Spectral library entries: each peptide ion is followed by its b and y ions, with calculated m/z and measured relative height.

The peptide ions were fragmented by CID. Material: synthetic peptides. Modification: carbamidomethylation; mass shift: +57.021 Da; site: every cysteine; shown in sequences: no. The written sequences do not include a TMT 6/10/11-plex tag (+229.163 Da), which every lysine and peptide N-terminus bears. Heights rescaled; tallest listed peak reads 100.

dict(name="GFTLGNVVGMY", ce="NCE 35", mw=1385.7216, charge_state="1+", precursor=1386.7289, ms2={
    434.260: (3, "b2"),
    535.308: (9, "b3"),
    648.392: (14, "b4"),
    705.413: (10, "b5"),
    819.456: (54, "b6"),
    918.525: (84, "b7"),
    1017.593: (100, "b8"),
    1074.615: (55, "b9"),
    1205.655: (92, "b10")
})

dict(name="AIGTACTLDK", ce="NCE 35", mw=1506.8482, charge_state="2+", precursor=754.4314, ms2={
    301.207: (28, "b1"),
    376.276: (97, "y1"),
    414.291: (27, "b2"),
    471.313: (12, "b3"),
    491.303: (17, "y2"),
    572.361: (17, "b4"),
    604.387: (17, "y3"),
    643.398: (19, "b5"),
    705.434: (13, "y4"),
    803.428: (10, "b6"),
    865.465: (20, "y5"),
    904.476: (12, "b7"),
    936.502: (18, "y6"),
    1017.560: (10, "b8"),
    1037.550: (12, "y7"),
    1094.571: (52, "y8"),
    1132.587: (100, "b9"),
    1207.655: (29, "y9")
})

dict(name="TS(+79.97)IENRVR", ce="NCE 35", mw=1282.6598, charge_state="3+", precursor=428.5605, ms2={
    175.119: (7, "y1"),
    272.669: (100, "y4^2"),
    337.191: (7, "y5^2"),
    393.733: (60, "y6^2"),
    498.216: (8, "b2"),
    505.747: (2, "b6^2"),
    555.281: (8, "b7^2"),
    740.343: (7, "b4")
})

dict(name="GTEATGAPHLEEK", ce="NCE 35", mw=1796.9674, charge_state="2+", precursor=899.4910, ms2={
    376.276: (24, "y1"),
    388.239: (5, "b2"),
    491.282: (3, "y6^2"),
    505.318: (22, "y2"),
    517.282: (23, "b3"),
    526.801: (4, "y7^2"),
    555.311: (3, "y8^2"),
    588.319: (18, "b4"),
    605.835: (4, "y9^2"),
    634.361: (22, "y3"),
    641.354: (2, "y10^2"),
    647.335: (5, "b11^2"),
    689.367: (16, "b5"),
    705.875: (1, "y11^2"),
    711.857: (4, "b12^2"),
    746.388: (34, "b6"),
    747.445: (43, "y4"),
    756.399: (1, "y12^2"),
    817.425: (80, "b7"),
    884.504: (6, "y5"),
    914.478: (1, "b8"),
    981.557: (100, "y6"),
    1051.537: (19, "b9"),
    1052.594: (22, "y7"),
    1109.615: (23, "y8"),
    1164.621: (8, "b10"),
    1210.663: (14, "y9"),
    1281.700: (18, "y10"),
    1293.664: (14, "b11"),
    1410.743: (3, "y11"),
    1422.706: (14, "b12"),
    1511.790: (1, "y12")
})

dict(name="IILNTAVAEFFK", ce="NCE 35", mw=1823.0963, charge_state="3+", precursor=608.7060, ms2={
    335.710: (2, "y3^2"),
    343.254: (3, "b1"),
    376.276: (76, "y1"),
    435.750: (6, "y5^2"),
    456.338: (3, "b2"),
    485.284: (2, "y6^2"),
    523.344: (100, "y2"),
    569.422: (9, "b3"),
    571.326: (4, "y8^2"),
    670.413: (38, "y3"),
    683.465: (4, "b4"),
    741.432: (1, "y11^2"),
    784.513: (2, "b5"),
    799.455: (17, "y4"),
    855.550: (11, "b6"),
    870.492: (10, "y5"),
    954.619: (16, "b7"),
    969.561: (3, "y6"),
    1025.656: (5, "b8"),
    1154.698: (6, "b9")
})

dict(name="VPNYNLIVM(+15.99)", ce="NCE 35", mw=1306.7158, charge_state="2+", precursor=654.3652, ms2={
    265.122: (39, "y2"),
    329.239: (6, "b1"),
    378.206: (11, "y3"),
    817.441: (6, "b5"),
    930.525: (22, "b6"),
    979.492: (11, "y8"),
    1043.609: (100, "b7"),
    1142.677: (56, "b8")
})